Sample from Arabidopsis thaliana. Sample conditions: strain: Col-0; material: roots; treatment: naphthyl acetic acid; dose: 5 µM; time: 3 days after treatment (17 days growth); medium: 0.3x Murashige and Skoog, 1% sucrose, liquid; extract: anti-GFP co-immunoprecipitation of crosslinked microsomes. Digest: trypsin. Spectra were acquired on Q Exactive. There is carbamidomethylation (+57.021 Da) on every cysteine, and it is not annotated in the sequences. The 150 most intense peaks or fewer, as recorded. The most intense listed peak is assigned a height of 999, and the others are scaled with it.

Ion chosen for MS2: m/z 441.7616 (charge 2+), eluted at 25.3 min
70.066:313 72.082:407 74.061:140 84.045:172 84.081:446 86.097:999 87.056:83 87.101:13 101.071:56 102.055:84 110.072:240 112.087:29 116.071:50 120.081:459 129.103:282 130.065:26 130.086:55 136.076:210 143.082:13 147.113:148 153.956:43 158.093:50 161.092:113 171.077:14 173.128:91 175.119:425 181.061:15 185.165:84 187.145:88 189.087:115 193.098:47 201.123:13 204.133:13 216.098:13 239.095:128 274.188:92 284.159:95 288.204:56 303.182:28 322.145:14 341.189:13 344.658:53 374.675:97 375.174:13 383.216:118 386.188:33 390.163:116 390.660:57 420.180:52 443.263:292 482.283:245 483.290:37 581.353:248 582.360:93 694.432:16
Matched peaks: 86.097 -> imm(L/I), 175.119 -> y1, 72.082 -> imm(V), 581.353 -> y5, 482.283 -> y4, 110.072 -> imm(H), 74.061 -> a1, 383.216 -> y3, 189.087 -> b2, 161.092 -> a2, 284.159 -> b3-H2O, 582.360 -> y5 M+1, 173.128 -> internal SI-CO, 158.093 -> y1-NH3, 483.290 -> y4 M+1, 112.087 -> imm(R-NH3), 694.432 -> y6, 171.077 -> b2-H2O, 87.101 -> imm(L/I) M+1, 201.123 -> internal SI
Possible sequences:
  TSIVVAHR - 0.99
PTMs: none
Formula: C38H67N13O11
Precursor error: +0.4 ppm
Explained intensity: 48%
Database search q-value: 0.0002
Residues the ladder does not order: T1-S2, A6-H7